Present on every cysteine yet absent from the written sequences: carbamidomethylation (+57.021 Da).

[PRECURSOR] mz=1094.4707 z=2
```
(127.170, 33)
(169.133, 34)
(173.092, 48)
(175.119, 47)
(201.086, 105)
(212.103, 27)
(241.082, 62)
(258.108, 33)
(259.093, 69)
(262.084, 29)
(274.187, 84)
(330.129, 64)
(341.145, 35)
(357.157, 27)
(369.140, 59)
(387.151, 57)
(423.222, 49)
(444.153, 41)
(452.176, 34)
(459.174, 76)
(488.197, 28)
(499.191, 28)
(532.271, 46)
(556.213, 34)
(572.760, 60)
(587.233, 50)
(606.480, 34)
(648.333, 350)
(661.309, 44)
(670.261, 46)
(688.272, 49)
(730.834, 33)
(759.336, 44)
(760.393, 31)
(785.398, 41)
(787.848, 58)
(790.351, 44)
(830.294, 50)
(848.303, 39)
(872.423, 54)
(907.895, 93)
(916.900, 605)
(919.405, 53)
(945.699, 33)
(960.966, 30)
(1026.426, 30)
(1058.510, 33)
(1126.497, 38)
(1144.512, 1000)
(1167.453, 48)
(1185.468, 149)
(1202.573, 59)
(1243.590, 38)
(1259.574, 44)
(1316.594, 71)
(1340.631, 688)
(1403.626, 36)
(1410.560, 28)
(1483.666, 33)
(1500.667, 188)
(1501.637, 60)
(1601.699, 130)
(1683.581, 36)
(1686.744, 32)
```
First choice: AEEEQTCPVPQEEEEEVR (confidence 99%)
Calculated mass: 2186.9274 Da; Precursor error: -0.2 ppm; Share of listed intensity explained: 60%; Backbone bonds with an ion: 14 of 17; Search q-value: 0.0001; Neutral mass: 2186.927 Da
Interpreted peaks: 173.092 is a2 | 175.119 is y1 | 201.086 is b2 | 241.082 is int EE-H2O | 258.108 is int EQ | 259.093 is int EE | 262.084 is int TC | 274.187 is y2 | 330.129 is b3 | 357.157 is int CPV | 369.140 is int EEQ-H2O | 387.151 is int EEQ | 459.174 is b4 | 488.197 is int EEQT | 532.271 is y4 | 572.760 is y9++ | 587.233 is b5 | 661.309 is y5 | 670.261 is b6-H2O | 688.272 is b6 | 790.351 is y6 | 830.294 is b7-H2O | 848.303 is b7 | 919.405 is y7 | 1026.426 is b9-H2O | 1126.497 is y9-H2O | 1144.512 is y9 | 1243.590 is y10 | 1340.631 is y11 | 1483.666 is y12-NH3 | 1500.667 is y12 | 1601.699 is y13

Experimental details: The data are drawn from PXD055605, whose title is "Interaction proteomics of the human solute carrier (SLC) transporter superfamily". The sample comes from Homo sapiens. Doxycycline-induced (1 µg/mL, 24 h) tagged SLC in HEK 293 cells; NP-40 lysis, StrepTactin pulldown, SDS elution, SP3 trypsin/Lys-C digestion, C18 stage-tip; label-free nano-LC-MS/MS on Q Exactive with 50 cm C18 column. The sample: strain: HEK 293 Jump In T-REx; material: cells; genotype: overexpression of strep-HA-tagged SLC15A3; treatment: doxycycline induction; dose: 1 µg/mL doxycycline; time: 24 h induction; medium: high-glucose DMEM with 10% FBS; extract: StrepTactin affinity purification. Enzyme used for proteolysis: trypsin. Run on Q Exactive, fragmented with HCD.